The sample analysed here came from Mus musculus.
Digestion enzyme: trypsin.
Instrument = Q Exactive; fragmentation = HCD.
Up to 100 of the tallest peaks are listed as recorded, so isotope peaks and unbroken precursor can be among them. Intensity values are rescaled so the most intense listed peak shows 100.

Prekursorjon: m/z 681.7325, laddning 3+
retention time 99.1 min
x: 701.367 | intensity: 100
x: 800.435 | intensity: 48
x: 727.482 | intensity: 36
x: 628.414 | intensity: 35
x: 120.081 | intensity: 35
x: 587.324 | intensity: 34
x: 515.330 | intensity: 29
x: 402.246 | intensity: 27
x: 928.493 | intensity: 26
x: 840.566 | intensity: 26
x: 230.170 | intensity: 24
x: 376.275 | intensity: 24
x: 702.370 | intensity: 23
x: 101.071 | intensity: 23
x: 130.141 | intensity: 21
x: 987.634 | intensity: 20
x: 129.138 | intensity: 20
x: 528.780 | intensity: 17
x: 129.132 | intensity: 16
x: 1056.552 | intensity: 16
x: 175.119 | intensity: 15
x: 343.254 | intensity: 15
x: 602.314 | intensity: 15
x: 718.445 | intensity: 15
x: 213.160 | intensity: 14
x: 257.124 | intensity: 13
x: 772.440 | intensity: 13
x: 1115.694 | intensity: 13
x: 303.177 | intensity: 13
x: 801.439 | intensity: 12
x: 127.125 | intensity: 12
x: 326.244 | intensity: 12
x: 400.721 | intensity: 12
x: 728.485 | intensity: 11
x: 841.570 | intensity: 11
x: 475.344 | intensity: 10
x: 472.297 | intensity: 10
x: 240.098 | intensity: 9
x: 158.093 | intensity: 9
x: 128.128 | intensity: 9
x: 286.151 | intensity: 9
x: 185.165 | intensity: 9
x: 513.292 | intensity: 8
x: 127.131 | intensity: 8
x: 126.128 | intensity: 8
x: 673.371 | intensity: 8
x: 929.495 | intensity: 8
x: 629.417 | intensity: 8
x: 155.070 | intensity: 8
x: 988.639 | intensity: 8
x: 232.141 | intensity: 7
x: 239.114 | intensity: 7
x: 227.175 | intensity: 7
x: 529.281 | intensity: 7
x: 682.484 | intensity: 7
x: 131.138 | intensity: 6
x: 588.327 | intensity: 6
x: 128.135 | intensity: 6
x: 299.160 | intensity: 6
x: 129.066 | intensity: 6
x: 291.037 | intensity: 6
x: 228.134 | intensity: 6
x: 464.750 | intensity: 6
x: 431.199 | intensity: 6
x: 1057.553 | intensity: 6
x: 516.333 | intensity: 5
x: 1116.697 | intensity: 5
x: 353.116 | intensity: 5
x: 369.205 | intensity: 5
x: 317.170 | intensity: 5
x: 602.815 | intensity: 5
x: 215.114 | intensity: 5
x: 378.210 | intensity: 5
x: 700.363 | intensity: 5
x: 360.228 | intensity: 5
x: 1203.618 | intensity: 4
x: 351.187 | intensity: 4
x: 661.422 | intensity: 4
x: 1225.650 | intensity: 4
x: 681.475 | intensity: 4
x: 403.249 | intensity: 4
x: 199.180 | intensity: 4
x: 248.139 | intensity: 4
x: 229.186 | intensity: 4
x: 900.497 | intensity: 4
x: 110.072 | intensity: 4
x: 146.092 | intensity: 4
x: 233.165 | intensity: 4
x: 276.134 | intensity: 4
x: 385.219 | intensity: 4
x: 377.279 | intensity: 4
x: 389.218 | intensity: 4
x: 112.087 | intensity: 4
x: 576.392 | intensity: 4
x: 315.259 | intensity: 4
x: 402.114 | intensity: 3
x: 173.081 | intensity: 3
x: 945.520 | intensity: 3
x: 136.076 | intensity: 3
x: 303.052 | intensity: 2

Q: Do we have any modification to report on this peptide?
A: Yes. Reportable: a TMT 6/10/11-plex tag on the N-terminus.

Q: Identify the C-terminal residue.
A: R, arginine.

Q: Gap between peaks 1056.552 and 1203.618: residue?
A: The observed gap, 147.066, agrees with the residue mass of phenylalanine (F), 147.068.

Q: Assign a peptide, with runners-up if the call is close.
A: (+229.16)-IEDNVQQFLVLLVAGR
Reliability: very high

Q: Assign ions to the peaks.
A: imm(Q) 101.071 | imm(R-NH3) 112.087 | imm(F) 120.081 | reporter ion 126.128 | reporter ion 127.125 | reporter ion 127.131 | reporter ion 128.128 | reporter ion 128.135 | int. AG 129.066 | reporter ion 129.132 | reporter ion 129.138 | reporter ion 130.141 | reporter ion 131.138 | y1-NH3 158.093 | y1 175.119 | int. LV-CO 185.165 | int. LL-CO 199.180 | int. LV 213.160 | y2-NH3 215.114 | int. LL 227.175 | int. VQ 228.134 | tag ion 230.170 | y2 232.141 | int. QF-CO 248.139 | int. QQ 257.124 | int. QF 276.134 | y3-NH3 286.151 | y3 303.177 | a1 315.259 | int. LVL 326.244 | b1 343.254 | int. FLV 360.228 | y4-NH3 385.219 | int. QFL 389.218 | y4 402.246 | y4 13C 403.249 | b2 472.297 | y5 515.330 | y5 13C 516.333 | b3 587.324 | b3 13C 588.327 | y6 628.414 | y6 13C 629.417 | a4 673.371 | b4 701.367 | b4 13C 702.370 | y7 727.482 | y7 13C 728.485 | a5 772.440 | b5 800.435 | b5 13C 801.439 | y8 840.566 | y8 13C 841.570 | a6 900.497 | b6 928.493 | b6 13C 929.495 | y9 987.634 | y9 13C 988.639 | b7 1056.552 | b7 13C 1057.553 | y10 1115.694 | y10 13C 1116.697 | b8 1203.618

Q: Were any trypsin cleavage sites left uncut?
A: No site was missed.